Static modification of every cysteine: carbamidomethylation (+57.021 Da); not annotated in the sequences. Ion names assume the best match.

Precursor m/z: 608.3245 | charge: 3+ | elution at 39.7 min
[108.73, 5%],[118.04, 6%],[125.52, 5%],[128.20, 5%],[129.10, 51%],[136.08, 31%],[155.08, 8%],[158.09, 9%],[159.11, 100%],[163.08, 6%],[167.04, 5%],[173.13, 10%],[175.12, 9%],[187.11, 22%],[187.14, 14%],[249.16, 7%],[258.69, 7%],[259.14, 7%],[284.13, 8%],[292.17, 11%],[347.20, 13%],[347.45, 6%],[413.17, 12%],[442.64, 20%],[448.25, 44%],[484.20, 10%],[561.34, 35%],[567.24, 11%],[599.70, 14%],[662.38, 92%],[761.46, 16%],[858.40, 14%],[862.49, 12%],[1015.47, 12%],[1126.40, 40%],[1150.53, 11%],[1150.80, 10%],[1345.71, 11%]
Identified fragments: 175.12 (y1); 347.20 (y3); 448.25 (y4); 561.34 (y5); 662.38 (y6); 761.46 (y7); 862.49 (y8); 1345.71 (y13); 187.11 (b2); 158.09 (y1-NH3); 259.14 (y2-NH3); 159.11 (a2); 155.08 (PG internal); 284.13 (PGE internal); 292.17 (YK internal); 413.17 (PGEE internal); 484.20 (PGEEA internal); 136.08 (Imm-Y)
Sequence: SVYKPGEEATVTLTATR (0.99)
Mods: none; Explained intensity: 63%; Protein: Alpha-2-macroglobulin domain-containing protein (HMPREF9195_01660, A0AA87NR55); Observed mass: 1821.952 Da

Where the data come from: Sample details: material: cell pellet. Peptides were generated by digestion with trypsin. The instrument was Q Exactive.